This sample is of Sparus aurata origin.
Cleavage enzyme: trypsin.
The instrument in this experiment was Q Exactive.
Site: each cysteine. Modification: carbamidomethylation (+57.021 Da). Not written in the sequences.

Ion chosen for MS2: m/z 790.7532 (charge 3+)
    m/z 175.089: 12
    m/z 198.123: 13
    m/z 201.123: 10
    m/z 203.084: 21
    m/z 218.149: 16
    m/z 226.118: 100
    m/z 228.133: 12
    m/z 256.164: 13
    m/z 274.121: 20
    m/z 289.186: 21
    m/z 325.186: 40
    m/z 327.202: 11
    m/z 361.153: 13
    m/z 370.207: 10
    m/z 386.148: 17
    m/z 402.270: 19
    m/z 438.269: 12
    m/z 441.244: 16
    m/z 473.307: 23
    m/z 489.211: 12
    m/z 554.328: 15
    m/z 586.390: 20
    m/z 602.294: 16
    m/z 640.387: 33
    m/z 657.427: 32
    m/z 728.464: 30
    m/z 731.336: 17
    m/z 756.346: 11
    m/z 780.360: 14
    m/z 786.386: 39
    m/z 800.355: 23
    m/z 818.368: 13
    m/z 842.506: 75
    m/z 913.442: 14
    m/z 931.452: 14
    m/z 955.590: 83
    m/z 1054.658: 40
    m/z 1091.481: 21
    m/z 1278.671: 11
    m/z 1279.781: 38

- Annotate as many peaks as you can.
  - 175.089: a2
- 198.123: PQ-CO internal
- 201.123: y2-NH3
- 203.084: b2
- 218.149: y2
- 226.118: PQ internal
- 228.133: QV internal
- 256.164: AAL internal
- 274.121: b3
- 289.186: y3
- 325.186: PQV internal
- 327.202: VIN internal
- 361.153: b4
- 370.207: INAA internal
- 386.148: CPQ internal
- 402.270: y4
- 438.269: PQVI internal
- 473.307: y5
- 489.211: b5
- 586.390: y6
- 602.294: b6
- 640.387: y13++
- 657.427: y7
- 728.464: y8
- 731.336: b7
- 800.355: b8-H2O
- 818.368: b8
- 842.506: y9
- 913.442: b9-H2O
- 931.452: b9
- 955.590: y10
- 1054.658: y11
- 1091.481: b10

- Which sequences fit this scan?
  1. MAASQLESLCPQVINAALALAAK [99%]

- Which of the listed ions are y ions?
  y2, y3, y4, y5, y6, y7, y8, y9, y10, y11 and y13.

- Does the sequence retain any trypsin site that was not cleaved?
  Zero.

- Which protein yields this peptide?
  Catenin alpha-1 (ctnna1, A0A671TZE5), residues 520 to 542.

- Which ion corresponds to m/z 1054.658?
  m/z 1054.658 represents y11, namely the last 11 residues (VINAALALAAK), charge 1+.